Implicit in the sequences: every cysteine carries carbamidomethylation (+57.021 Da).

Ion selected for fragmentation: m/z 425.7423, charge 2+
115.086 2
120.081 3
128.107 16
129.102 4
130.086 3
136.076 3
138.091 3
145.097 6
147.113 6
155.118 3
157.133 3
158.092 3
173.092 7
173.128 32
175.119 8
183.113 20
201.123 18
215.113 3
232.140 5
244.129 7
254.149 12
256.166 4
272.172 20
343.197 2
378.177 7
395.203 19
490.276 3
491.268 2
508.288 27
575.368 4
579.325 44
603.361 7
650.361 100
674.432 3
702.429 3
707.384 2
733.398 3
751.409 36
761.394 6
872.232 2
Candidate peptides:
* VTAALYGR | near certain
Modifications: none; Monoisotopic mass: 849.4709 Da; Share of listed intensity explained: 80%; Order taken from the database: none
Fragment ions:
650.361,y_6
579.325,y_5
751.409,y_7
173.128,a_2
508.288,y_4
183.113,b_2-H2O
395.203,y_3
201.123,b_2
254.149,b_3-H2O
175.119,y_1
173.092,int. TA
244.129,int. TAA
378.177,y_3-NH3
145.097,int. TA-CO
232.140,y_2
256.166,int. AAL
490.276,y_4-H2O
136.076,imm Y
733.398,y_7-H2O
215.113,y_2-NH3
158.092,y_1-NH3
343.197,b_4

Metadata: Sample: Homo sapiens. Peptides were fragmented with HCD.